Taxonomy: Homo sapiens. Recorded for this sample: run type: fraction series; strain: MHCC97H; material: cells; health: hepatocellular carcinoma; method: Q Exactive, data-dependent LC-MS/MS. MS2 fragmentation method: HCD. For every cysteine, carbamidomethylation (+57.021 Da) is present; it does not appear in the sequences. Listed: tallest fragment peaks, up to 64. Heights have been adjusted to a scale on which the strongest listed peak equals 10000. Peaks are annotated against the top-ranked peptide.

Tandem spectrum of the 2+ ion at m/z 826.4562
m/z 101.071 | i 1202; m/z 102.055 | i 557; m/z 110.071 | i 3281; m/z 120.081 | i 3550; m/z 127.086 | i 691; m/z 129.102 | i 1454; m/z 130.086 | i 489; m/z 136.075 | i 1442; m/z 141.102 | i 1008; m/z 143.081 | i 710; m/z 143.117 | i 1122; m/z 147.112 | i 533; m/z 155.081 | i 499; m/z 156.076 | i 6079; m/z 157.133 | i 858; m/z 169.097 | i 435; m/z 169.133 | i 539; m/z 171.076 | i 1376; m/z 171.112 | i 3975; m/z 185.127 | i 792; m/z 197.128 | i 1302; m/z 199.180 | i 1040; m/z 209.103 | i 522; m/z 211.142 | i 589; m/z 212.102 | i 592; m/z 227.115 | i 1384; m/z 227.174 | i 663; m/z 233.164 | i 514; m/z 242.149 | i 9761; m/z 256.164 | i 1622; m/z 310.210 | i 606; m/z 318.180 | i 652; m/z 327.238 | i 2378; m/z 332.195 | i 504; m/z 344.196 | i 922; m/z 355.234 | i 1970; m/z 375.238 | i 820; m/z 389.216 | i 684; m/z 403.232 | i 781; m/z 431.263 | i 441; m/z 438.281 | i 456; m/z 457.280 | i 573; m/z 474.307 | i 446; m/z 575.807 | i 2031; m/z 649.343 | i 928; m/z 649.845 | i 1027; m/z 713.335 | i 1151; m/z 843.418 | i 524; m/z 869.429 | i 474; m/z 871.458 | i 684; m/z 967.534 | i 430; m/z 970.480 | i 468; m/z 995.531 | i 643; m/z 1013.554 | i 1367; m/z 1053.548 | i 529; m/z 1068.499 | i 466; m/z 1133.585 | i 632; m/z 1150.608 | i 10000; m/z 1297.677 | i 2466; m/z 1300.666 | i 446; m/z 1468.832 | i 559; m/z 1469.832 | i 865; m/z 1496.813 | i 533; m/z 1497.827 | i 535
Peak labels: 156.076 y1 +H; 227.115 y2 +A; 713.335 y7; 869.429 y8 +R; 1053.548 y10 +AL; 1150.608 y11 +P; 575.807 y11++; 1297.677 y12 +F; 649.343 y12++; 171.112 b2 +VA; 242.149 b3 +A; 355.234 b4 +L; 209.103 y2-H2O; 1133.585 y11-NH3; 143.117 a2; 327.238 a4; 127.086 int(PG-CO); 141.102 int(PA-CO); 143.081 int(AA); 155.081 int(PG); 157.133 int(AL-CO); 169.097 int(PA); 185.127 int(AL); 212.102 int(PGG); 256.164 int(AAL); 332.195 int(ALF); 403.232 int(AALF); 438.281 int(PALR); 101.071 immonium Q; 110.071 immonium H; 120.081 immonium F; 649.845 y12++ isotope
Peptide candidates:
1. VAALFPALRPGGFQAH - 0.99
Molecular formula: C78H118N22O18
Precursor error: -1.0 ppm
Matched intensity: 73%
Bonds covered: 9 of 15
Source protein: Sequestosome-1 (SQSTM1, Q13501)
Measured neutral mass: 1650.898 Da
Residues the ladder does not order: V1-A2, A7-L8, P10-Q14